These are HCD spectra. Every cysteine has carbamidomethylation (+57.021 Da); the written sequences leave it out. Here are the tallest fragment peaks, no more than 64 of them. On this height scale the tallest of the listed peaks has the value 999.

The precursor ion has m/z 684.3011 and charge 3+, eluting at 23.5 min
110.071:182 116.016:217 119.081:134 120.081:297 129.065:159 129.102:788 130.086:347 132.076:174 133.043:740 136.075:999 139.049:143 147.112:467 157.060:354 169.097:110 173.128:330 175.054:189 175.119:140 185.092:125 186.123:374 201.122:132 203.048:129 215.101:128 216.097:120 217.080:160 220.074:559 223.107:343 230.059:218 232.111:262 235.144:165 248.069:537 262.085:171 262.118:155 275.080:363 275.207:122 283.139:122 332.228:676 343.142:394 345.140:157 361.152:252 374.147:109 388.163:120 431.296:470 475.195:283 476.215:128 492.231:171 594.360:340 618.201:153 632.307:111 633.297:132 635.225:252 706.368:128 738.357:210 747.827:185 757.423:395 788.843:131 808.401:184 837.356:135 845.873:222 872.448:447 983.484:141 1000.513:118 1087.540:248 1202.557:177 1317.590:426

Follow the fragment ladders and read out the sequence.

Precursor at m/z 684.3011 and 3+, hence neutral mass 2049.881 Da.

Stepping through the y ions from the C-terminus, beginning from water plus a proton (19.018):
y1 147.112: +128.094 = K
y2 275.207: +128.095 = K
y3 332.228: +57.021 = G
y4 431.296: +99.068 = V
y5 594.360: +163.064 = Y
y6 757.423: +163.063 = Y
y7 872.448: +115.025 = D
y8 1000.513: +128.065 = Q
y9 1087.540: +87.027 = S
y10 1202.557: +115.017 = D
y11 1317.590: +115.033 = D
Final y -> MH+: 733.30 = a gap (residues unknown)

b series, N-terminal end first, starting from the mass of a proton (1.007):
b2 248.069: +247.062 = a gap that fits C(+57.02) + S (order open)
b3 361.152: +113.083 = L/I
b4 475.195: +114.043 = N
b5 635.225: +160.030 = C(+57.02)

Given the precursor mass, the b ion at 635.225 and the y ion at 1317.590 break bonds that are 99.08 apart: V

Sequence with mass gaps: [gap 247.062]LNCVDDSQDYYVGKK. Read L as L or I.

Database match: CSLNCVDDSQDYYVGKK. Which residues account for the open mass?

247.062 = C(+57.02)S (calculated 247.063)
The peptide's calculated mass is 2049.877 Da.

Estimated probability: 0.99
Annotation:
y1: 147.11
y2: 275.21
y3: 332.23
y4: 431.30
y5: 594.36
y6: 757.42
y7: 872.45
y8: 1000.51
y9: 1087.54
y10: 1202.56
y11: 1317.59
y13++: 788.84
y14++: 845.87
b2: 248.07
b3: 361.15
b4: 475.20
b5: 635.23
y1-H2O: 129.10
y1-NH3: 130.09
y8-NH3: 983.48
y14-NH3++: 837.36
b2-H2O: 230.06
b3-H2O: 343.14
b5-NH3: 618.20
a1: 133.04
a2: 220.07
int. SL-CO: 173.13
int. GK: 186.12
int. SL: 201.12
int. VD: 215.10
int. SQ: 216.10
int. NC: 275.08
int. NCV: 374.15
int. LNC: 388.16
immonium Y: 136.08